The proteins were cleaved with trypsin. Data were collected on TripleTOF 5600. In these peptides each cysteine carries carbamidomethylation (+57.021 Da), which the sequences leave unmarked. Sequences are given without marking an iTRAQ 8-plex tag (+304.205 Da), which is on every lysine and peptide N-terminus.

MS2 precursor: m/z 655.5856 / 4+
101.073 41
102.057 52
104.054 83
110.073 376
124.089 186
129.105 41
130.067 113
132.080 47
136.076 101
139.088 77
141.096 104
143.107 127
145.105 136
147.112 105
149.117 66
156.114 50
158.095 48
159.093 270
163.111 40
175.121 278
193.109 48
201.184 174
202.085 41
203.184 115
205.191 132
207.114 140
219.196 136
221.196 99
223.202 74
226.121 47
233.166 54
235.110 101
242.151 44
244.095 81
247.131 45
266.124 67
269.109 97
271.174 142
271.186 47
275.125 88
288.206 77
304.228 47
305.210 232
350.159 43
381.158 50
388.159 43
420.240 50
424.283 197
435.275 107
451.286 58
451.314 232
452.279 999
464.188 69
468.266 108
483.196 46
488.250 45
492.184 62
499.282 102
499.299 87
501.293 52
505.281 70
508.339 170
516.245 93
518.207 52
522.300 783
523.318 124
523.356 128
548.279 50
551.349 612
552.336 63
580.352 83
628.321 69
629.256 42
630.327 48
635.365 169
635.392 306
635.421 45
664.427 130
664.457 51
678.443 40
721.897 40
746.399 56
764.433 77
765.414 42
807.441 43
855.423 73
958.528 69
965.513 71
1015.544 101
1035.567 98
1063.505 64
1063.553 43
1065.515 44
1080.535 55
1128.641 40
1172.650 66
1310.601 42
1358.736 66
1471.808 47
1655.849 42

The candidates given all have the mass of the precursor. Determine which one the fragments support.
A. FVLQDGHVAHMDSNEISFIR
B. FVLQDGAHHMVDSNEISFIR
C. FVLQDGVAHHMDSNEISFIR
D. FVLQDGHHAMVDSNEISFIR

Choose B, FVLQDGAHHMVDSNEISFIR. Number of matched b and y ions: 11 for A, 13 for B, 11 for C and 11 for D.

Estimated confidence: 0.99
Assigned peaks:
102.057 immonium E
104.054 immonium M
110.073 immonium H
158.095 y1-NH3+
175.121 y1+
202.085 int SN
207.114 int SF-CO
235.110 int SF
242.151 int LQ
244.095 int QD
247.131 int HH-CO
266.124 int GAH
269.109 int HM
271.174 y2-NH3+
275.125 int HH
288.206 y2+
424.283 a1+
435.275 y3+
452.279 b1+
505.281 y4-NH3+
522.300 y4+
523.356 a2+
551.349 b2+
635.392 y5+
664.427 b3+
764.433 y6+
965.513 y8+
1035.567 b7+
1063.505 y9-NH3+
1080.535 y9+
1172.650 b8+